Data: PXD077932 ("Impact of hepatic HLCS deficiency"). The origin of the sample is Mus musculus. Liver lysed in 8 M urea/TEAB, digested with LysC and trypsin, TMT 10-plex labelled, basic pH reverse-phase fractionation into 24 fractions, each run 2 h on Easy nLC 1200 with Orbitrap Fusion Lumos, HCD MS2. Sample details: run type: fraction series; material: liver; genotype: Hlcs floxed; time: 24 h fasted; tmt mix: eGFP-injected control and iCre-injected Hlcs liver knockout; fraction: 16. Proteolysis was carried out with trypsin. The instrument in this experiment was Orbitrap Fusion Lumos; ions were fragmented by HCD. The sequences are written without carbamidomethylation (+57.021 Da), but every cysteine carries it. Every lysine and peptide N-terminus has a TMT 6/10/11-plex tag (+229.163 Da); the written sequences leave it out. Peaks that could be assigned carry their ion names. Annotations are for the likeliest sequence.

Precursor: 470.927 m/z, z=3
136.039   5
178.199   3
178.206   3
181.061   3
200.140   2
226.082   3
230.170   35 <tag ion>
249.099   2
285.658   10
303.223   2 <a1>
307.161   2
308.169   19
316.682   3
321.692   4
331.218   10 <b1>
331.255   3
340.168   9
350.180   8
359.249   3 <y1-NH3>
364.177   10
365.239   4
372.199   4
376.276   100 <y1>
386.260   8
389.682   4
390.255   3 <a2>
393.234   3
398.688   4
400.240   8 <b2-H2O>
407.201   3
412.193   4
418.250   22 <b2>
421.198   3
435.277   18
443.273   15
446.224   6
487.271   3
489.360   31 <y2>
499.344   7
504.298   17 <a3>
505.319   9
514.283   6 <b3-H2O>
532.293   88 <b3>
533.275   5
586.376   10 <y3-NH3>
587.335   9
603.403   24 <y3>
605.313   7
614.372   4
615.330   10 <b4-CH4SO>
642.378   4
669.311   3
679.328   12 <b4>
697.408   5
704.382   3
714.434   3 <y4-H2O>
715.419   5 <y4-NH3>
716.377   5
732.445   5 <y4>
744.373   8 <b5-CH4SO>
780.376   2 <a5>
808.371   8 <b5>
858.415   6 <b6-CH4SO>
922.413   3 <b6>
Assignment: TSNM[Oxidation]ENIK
Probability: 99%
Competing matches: n/a
Modifications: oxidation on M4 | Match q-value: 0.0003 | From protein: Histamine N-methyltransferase (Hnmt, Q91VF2) | Location: 105-112 | Taxon: Mus musculus | Observed mass: 1409.759 Da | Order not fixed by the main ion series: none